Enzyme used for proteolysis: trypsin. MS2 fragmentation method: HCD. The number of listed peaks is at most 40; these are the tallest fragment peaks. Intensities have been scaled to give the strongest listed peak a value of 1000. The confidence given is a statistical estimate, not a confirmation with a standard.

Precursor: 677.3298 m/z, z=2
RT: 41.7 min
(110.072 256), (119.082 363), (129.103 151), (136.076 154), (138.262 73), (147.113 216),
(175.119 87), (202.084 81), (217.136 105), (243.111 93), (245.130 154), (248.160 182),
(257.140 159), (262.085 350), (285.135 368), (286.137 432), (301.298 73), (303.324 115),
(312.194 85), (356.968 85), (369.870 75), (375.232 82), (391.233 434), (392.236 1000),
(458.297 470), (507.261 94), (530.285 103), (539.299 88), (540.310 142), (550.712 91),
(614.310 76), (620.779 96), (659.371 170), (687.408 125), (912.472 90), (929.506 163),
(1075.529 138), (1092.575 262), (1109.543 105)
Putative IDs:
#1 TC[+57.0215]YNQTQPITK | firm, 99%
Modified residues: carbamidomethylation on C2; Elemental formula: C57H92N16O20S; Matched intensity: 32%; Bond coverage: 6 of 10; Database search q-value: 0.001; Measured neutral mass: 1352.645 Da
Fragment ions:
(110.072 256) = unknown, (119.082 363) = unknown, (129.103 151) = y1-18, (136.076 154) = immonium Y, (138.262 73) = unknown, (147.113 216) = y1,
(175.119 87) = unknown, (202.084 81) = unknown, (217.136 105) = unknown, (243.111 93) = unknown, (245.130 154) = unknown, (248.160 182) = y2,
(257.140 159) = unknown, (262.085 350) = b2, (285.135 368) = unknown, (286.137 432) = unknown, (301.298 73) = unknown, (303.324 115) = unknown,
(312.194 85) = internal-PIT, (356.968 85) = unknown, (369.870 75) = unknown, (375.232 82) = unknown, (391.233 434) = unknown, (392.236 1000) = unknown,
(458.297 470) = y4, (507.261 94) = unknown, (530.285 103) = unknown, (539.299 88) = unknown, (540.310 142) = unknown, (550.712 91) = unknown,
(614.310 76) = unknown, (620.779 96) = unknown, (659.371 170) = unknown, (687.408 125) = y6, (912.472 90) = y8-17, (929.506 163) = y8,
(1075.529 138) = y9-17, (1092.575 262) = y9, (1109.543 105) = unknown